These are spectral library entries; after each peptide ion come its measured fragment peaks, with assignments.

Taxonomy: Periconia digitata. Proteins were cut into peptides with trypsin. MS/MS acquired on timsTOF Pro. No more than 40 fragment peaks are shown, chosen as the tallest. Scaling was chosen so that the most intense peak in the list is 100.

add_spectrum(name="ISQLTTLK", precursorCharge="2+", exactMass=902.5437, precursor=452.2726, ions={260.193: (1, "y2"), 298.171: 1, 311.167: (2, "b3-H2O"), 361.239: (4, "y3"), 378.720: 1, 444.253: 2, 462.289: (9, "y4"), 478.227: 1, 491.255: 1, 495.252: 2, 513.269: 2, 531.268: 2, 539.325: 3, 575.370: (17, "y5"), 608.339: 2, 621.315: 2, 626.346: (3, "b6-H2O"), 644.365: (2, "b6"), 685.422: (4, "y6-H2O"), 686.407: (12, "y6-NH3"), 688.398: 1, 690.356: 2, 703.430: (31, "y6"), 719.373: 4, 772.449: (8, "y7-H2O"), 773.447: (14, "y7-NH3"), 790.461: (100, "y7"), 800.448: 1, 801.455: 3})
Conf.: high, 99%

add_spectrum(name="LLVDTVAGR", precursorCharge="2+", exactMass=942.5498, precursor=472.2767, ions={281.225: 2, 286.146: (2, "y3-NH3"), 289.132: 2, 315.190: 3, 350.686: (4, "y7-NH3++"), 357.168: 2, 387.217: 2, 401.427: 2, 402.239: (7, "y4"), 405.204: 2, 434.533: 4, 444.295: 2, 446.666: 2, 454.691: 3, 456.233: 4, 482.123: 2, 503.290: (8, "y5"), 578.739: 2, 589.323: 2, 600.307: (3, "y6-H2O"), 609.313: 2, 618.316: (54, "y6"), 628.372: 4, 655.341: 2, 673.359: 3, 700.355: (5, "y7-NH3"), 702.392: 8, 711.398: 3, 716.380: 2, 717.383: (100, "y7"), 718.282: 2, 730.417: 2, 749.436: 2, 758.434: 3, 813.448: (3, "y8-NH3"), 830.467: (19, "y8"), 831.482: 4, 841.455: 2, 848.473: 15, 879.448: 5})
Conf.: high, 99%